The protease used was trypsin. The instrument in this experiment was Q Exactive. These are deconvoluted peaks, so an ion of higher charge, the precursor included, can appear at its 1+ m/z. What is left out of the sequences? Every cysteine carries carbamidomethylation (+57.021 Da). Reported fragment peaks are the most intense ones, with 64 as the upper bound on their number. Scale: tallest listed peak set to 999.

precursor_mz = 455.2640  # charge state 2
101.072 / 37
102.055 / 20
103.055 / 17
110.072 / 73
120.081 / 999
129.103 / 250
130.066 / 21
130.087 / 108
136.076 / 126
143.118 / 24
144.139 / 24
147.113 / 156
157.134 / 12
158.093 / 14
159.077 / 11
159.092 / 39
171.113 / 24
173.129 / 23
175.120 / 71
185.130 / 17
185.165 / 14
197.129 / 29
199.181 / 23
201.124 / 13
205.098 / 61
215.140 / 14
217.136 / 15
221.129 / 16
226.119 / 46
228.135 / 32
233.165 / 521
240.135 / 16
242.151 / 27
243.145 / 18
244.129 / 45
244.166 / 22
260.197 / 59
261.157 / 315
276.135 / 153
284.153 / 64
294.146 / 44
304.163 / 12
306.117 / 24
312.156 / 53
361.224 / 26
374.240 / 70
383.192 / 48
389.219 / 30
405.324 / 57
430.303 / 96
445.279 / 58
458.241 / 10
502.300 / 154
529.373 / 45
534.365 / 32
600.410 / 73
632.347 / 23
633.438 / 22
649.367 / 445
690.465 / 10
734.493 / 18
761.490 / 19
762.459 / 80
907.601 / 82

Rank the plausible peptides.
FLFGALNK
Estimated probability: 0.99

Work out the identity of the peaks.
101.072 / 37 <none>
102.055 / 20 <none>
103.055 / 17 <none>
110.072 / 73 <none>
120.081 / 999 <immonium F>
129.103 / 250 <y1-H2O+>
130.066 / 21 <none>
130.087 / 108 <y1-NH3+>
136.076 / 126 <none>
143.118 / 24 <none>
144.139 / 24 <none>
147.113 / 156 <y1+>
157.134 / 12 <internal AL-CO>
158.093 / 14 <none>
159.077 / 11 <none>
159.092 / 39 <none>
171.113 / 24 <none>
173.129 / 23 <none>
175.120 / 71 <none>
185.130 / 17 <internal AL>
185.165 / 14 <none>
197.129 / 29 <none>
199.181 / 23 <none>
201.124 / 13 <none>
205.098 / 61 <internal FG>
215.140 / 14 <none>
217.136 / 15 <none>
221.129 / 16 <none>
226.119 / 46 <none>
228.135 / 32 <internal LN>
233.165 / 521 <a2+>
240.135 / 16 <none>
242.151 / 27 <internal GAL>
243.145 / 18 <b2-H2O+>
244.129 / 45 <y2-NH3+>
244.166 / 22 <none>
260.197 / 59 <none>
261.157 / 315 <b2+>
276.135 / 153 <internal FGA>
284.153 / 64 <none>
294.146 / 44 <none>
304.163 / 12 <none>
306.117 / 24 <none>
312.156 / 53 <none>
361.224 / 26 <none>
374.240 / 70 <y3+>
383.192 / 48 <none>
389.219 / 30 <internal LFGA>
405.324 / 57 <none>
430.303 / 96 <none>
445.279 / 58 <y4+>
458.241 / 10 <none>
502.300 / 154 <y5+>
529.373 / 45 <none>
534.365 / 32 <none>
600.410 / 73 <none>
632.347 / 23 <y6-NH3+>
633.438 / 22 <none>
649.367 / 445 <b6+>
690.465 / 10 <none>
734.493 / 18 <none>
761.490 / 19 <none>
762.459 / 80 <y7+>
907.601 / 82 <none>

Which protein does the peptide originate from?
Serine/threonine-protein kinase PLK (Tb09.211.2260, Q38DT1), residues 93 to 100.

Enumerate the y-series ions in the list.
y1, y3, y4, y5 and y7.

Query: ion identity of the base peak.
The ion at m/z 120.081 is immonium F, corresponding to the immonium ion of phenylalanine.